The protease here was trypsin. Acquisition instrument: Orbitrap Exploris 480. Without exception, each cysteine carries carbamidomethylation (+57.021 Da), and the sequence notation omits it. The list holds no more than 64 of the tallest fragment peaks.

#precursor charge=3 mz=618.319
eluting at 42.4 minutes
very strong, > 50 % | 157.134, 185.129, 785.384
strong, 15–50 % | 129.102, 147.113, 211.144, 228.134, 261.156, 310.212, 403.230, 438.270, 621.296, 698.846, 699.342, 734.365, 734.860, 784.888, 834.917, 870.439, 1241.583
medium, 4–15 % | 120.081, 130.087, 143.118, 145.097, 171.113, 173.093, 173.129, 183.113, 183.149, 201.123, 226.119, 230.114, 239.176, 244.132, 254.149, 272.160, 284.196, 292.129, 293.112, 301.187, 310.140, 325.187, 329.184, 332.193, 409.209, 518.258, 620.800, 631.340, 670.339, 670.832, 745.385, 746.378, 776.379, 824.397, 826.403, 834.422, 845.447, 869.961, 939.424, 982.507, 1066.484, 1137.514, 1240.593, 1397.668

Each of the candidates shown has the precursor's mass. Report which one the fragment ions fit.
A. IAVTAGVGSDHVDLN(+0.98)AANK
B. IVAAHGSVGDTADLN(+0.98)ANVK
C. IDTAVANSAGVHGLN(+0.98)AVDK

A (IAVTAGVGSDHVDLN(+0.98)AANK). Counting the matched b and y ions gives 20 for A, 5 for B and 2 for C.

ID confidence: very high, 99%
Fragment annotation:
129.102	y1-H2O
130.087	y1-NH3
143.118	internal-AV-CO
145.097	internal-TA-CO
147.113	y1
157.134	a2
171.113	internal-AV
173.093	internal-TA
173.129	internal-VT-CO
183.113	internal-VT-H2O
185.129	b2
201.123	internal-VT
228.134	internal-AGV
230.114	internal-TAG
244.132	y2-NH3
254.149	internal-AVT-H2O
261.156	y2
272.160	internal-AVT
284.196	b3
329.184	internal-VTAG
332.193	y3
403.230	y4
438.270	b5-H2O
518.258	y5
621.296	y12^2
631.340	y6
670.832	y13^2
699.342	y14^2
734.860	y15^2
746.378	y7
776.379	y16-H2O^2
785.384	y16^2
826.403	y17-NH3^2
834.917	y17^2
845.447	y8
870.439	y18^2
982.507	y9
1241.583	y12
1397.668	y14